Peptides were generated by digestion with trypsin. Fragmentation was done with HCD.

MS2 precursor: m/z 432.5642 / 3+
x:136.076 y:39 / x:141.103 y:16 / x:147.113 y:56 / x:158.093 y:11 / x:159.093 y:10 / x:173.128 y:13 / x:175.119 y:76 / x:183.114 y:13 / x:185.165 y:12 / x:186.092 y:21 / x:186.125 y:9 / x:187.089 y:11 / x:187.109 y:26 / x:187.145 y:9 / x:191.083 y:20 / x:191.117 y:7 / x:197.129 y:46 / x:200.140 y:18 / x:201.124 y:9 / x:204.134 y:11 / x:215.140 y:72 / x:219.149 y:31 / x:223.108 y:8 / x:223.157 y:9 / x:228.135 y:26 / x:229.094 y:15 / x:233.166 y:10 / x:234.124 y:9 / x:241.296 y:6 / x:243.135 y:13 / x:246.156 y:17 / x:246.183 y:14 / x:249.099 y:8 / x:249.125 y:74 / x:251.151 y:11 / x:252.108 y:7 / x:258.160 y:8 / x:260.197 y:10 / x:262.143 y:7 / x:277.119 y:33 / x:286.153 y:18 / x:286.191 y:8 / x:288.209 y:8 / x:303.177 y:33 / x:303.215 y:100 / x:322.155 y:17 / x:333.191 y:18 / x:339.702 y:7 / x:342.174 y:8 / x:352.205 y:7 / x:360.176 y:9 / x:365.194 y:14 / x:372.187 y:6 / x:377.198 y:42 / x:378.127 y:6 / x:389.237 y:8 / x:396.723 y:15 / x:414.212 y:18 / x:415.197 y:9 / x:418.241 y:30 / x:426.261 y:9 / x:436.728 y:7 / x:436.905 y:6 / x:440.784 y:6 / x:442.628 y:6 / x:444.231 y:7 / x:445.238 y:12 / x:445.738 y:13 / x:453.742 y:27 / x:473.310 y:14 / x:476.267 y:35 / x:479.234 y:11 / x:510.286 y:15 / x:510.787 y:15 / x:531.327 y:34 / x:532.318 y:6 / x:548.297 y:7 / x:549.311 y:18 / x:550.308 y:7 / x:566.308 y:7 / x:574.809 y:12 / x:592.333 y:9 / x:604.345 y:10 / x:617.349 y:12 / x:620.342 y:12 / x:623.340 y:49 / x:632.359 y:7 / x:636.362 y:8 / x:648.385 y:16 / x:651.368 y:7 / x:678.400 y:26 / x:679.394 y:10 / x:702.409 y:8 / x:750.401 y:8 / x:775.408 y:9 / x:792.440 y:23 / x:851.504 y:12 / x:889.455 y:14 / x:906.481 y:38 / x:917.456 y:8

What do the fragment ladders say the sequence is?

In neutral form, the 3+ precursor at m/z 432.5642 has a mass of 1294.671 Da.

Reading from the C-terminal end, the y series starts at water plus a proton (19.018):
y1 175.119: +156.101 = R
y2 303.215: +128.096 = K
y3 418.241: +115.026 = D
y4 531.327: +113.086 = L/I
y5 678.400: +147.073 = F
y6 792.440: +114.040 = N
y7 906.481: +114.041 = N
Between the last y ion and the whole peptide (MH+): 389.20 = an unread stretch

So far the sequence reads <389.20>NNFLDKR, with masses in place of the unread parts. Any L could be I.

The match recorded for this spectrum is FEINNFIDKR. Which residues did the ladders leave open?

389.20: FEI, 389.195 by calculation
The peptide's calculated mass is 1294.667 Da.

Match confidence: 99%
Explained peaks:
| m/z | ion |
|---|---|
| 175.119 | y1 |
| 303.215 | y2 |
| 418.241 | y3 |
| 531.327 | y4 |
| 678.400 | y5 |
| 339.702 | y5²⁺ |
| 792.440 | y6 |
| 396.723 | y6²⁺ |
| 906.481 | y7 |
| 453.742 | y7²⁺ |
| 510.286 | y8²⁺ |
| 574.809 | y9²⁺ |
| 277.119 | b2 |
| 158.093 | y1-NH3 |
| 286.191 | y2-NH3 |
| 775.408 | y6-NH3 |
| 889.455 | y7-NH3 |
| 249.125 | a2 |
| 510.787 | y8²⁺ 13C |